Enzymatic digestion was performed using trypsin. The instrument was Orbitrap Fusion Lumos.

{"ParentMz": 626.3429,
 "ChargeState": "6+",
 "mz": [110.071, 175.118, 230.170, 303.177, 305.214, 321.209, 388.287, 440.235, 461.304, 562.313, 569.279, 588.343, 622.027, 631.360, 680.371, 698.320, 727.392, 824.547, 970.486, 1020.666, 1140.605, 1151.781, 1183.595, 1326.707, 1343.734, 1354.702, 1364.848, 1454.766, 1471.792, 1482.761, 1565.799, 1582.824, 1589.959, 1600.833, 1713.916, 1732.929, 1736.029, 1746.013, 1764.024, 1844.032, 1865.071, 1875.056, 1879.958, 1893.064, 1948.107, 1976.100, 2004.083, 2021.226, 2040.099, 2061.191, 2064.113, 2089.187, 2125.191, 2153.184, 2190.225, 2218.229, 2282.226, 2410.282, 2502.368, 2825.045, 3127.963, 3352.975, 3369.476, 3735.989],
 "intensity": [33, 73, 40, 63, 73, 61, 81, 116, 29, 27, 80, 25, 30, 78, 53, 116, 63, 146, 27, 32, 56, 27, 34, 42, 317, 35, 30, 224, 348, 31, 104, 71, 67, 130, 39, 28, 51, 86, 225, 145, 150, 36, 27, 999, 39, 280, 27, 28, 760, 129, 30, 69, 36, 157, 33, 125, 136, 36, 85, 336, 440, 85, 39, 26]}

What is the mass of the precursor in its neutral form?
First m/z − 1.00728, then × 6: 3752.014 Da.

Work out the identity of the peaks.
175.118 (y(1) +R), 303.177 (y(2) +Q), 440.235 (y(3) +H), 569.279 (y(4) +E), 698.320 (y(5) +E), 1343.734 (y(8) +NVK[TMTpro]), 1471.792 (y(9) +Q), 1600.833 (y(10) +E), 1713.916 (y(11) +L), 824.547 (b(2) +[TMTpro]-SK[TMTpro]), 461.304 (b(3)(2+) +P), 1020.666 (b(4) +V), 1364.848 (b(7) +TSR), 1589.959 (b(9) +PQ), 1764.024 (b(11) +SS), 1893.064 (b(12) +E), 2040.099 (b(13) +M[Oxidation]), 2153.184 (b(14) +L), 2282.226 (b(15) +E), 2410.282 (b(16) +Q), 1326.707 (y(8)-17), 1454.766 (y(9)-17), 727.392 (y(9)-18(2+)), 1582.824 (y(10)-18), 1746.013 (b(11)-18), 1875.056 (b(12)-18), 1976.100 (b(13)-64), 2089.187 (b(14)-64), 2218.229 (b(15)-64), 1736.029 (a(11)), 1865.071 (a(12)), 2125.191 (a(14)), 110.071 (imm. H), 305.214 (tag ion)

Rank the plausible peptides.
[TMTpro]-SK[TMTpro]PVTSRPQSSEM[Oxidation]LEQNVK[TMTpro]EEHQR (99%)